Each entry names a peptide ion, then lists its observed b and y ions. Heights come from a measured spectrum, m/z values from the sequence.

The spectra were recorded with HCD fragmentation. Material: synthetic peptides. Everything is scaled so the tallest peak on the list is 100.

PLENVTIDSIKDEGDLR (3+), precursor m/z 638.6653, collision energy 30
175.12 12 y1
211.14 38 b2
288.20 100 y2
340.19 16 b3
416.71 14 y7^2+
454.23 12 b4
460.25 8 y4
473.25 3 y8^2+
516.77 14 y9^2+
553.30 17 b5
574.28 12 y10^2+
589.29 15 y5
630.83 15 y11^2+
654.35 10 b6
663.35 5 b12^2+
681.35 34 y12^2+
704.32 26 y6
730.88 16 y13^2+
787.90 30 y14^2+
813.90 17 b15^2+
832.42 24 y7
852.43 80 y15^2+
882.46 9 b8
908.97 33 y16^2+
945.50 5 y8
1032.53 11 y9
1147.56 14 y10
1260.64 7 y11
1361.69 10 y12

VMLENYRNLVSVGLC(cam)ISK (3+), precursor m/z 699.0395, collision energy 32
147.11 19 y1
231.12 63 b2
234.14 33 y2
344.20 8 b3
347.23 15 y3
473.24 3 b4
507.26 26 y4
510.75 12 b8^2+
567.29 10 b9^2+
620.34 8 y5
660.34 2 b11^2+
673.38 5 y12^2+
677.37 62 y6
754.92 9 y13^2+
776.43 18 y7
811.94 24 y14^2+
863.47 78 y8
876.46 46 y15^2+
906.45 3 b7
931.49 5 b16^2+
933.00 100 y16^2+
962.53 15 y9
975.00 5 b17^2+
998.52 27 y17^2+
1020.49 22 b8
1133.58 21 b9
1189.66 4 y11
1232.65 4 b10
1319.68 5 b11

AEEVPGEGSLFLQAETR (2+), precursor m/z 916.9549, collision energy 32
175.12 3 y1
201.09 70 b2
276.17 13 y2
330.13 79 b3
405.21 5 y3
429.20 6 b4
476.25 10 y4
526.25 1 b5
561.30 1 y10^2+
583.27 1 b6
604.30 12 y5
625.82 1 y11^2+
654.33 1 y12^2+
702.86 60 y13^2+
712.31 1 b7
717.39 14 y6
752.39 4 y14^2+
769.34 1 b8
864.46 20 y7
977.54 9 y8
1064.57 6 y9
1116.52 1 b11
1121.59 22 y10
1229.60 1 b12
1250.64 5 y11
1307.66 14 y12
1404.71 100 y13
1503.78 1 y14
1632.82 1 y15

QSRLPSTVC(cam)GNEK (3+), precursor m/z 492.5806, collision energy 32
147.11 12 y1
216.10 1 b2
243.15 2 b4^2+
276.16 6 y2
291.67 4 b5^2+
304.13 7 y5^2+
335.19 2 b6^2+
353.66 5 y6^2+
372.20 3 b3
385.71 2 b7^2+
390.20 6 y3
447.22 29 y4
485.28 13 b4
496.23 2 y9^2+
543.77 1 b10^2+
607.25 100 y5
630.82 3 y11^2+
665.31 4 b12^2+
669.37 10 b6
674.34 11 y12^2+
706.32 27 y6
770.42 18 b7
807.37 11 y7
869.48 5 b8
894.40 7 y8
991.45 1 y9
1086.54 1 b10